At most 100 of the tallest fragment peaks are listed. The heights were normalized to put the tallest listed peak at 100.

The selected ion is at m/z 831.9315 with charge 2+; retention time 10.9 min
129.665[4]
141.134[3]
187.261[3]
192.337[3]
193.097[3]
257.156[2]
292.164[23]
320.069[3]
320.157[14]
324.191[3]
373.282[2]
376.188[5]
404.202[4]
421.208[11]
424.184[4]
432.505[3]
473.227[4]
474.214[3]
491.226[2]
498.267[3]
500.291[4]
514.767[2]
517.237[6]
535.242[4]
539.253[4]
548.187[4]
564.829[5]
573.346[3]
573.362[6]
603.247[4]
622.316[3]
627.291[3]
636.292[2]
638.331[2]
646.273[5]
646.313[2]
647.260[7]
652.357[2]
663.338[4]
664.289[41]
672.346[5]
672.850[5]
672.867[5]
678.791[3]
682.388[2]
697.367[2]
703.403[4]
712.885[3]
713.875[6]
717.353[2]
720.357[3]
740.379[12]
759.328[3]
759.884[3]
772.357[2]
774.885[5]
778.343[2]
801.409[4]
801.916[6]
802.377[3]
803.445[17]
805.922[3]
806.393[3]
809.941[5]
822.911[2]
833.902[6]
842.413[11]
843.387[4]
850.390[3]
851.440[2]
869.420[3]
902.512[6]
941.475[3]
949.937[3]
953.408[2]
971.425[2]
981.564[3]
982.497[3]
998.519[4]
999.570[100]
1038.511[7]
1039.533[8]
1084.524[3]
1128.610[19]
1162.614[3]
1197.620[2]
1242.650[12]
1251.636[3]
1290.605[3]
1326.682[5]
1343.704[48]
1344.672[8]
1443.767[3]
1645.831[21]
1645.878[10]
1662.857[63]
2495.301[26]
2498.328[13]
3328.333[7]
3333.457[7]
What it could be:
  (cam)-YVTNEPVTEAEILK - low
Ion assignments: 999.570 [y9] | 1662.857 [precursor] | 1343.704 [y12] | 664.289 [b5] | 292.164 [a2] | 1128.610 [y10] | 803.445 [y7] | 320.157 [b2] | 1242.650 [y11] | 842.413 [b7-18] | 421.208 [b3] | 647.260 [b5-17] | 517.237 [b4-18] | 573.362 [y5] | 902.512 [y8] | 646.273 [b5-18] | 672.850 [y12^2 isotope] | 1326.682 [y12-17] | 672.346 [y12^2] | 500.291 [y9^2] | 843.387 [b7-17] | 663.338 [y12-18^2] | 535.242 [b4] | 193.097 [a1] | 712.885 [y13-18^2] | 981.564 [y9-18] | 1290.605 [b11] | 373.282 [y3] | 822.911 [precursor-18^2] | 636.292 [a5]

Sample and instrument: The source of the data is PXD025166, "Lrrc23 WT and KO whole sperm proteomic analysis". This one is from Mus musculus. Sample details: material: sperm; genotype: wild type; extract: urea lysate, trypsin digest. Protease: trypsin. Measured on timsTOF Pro.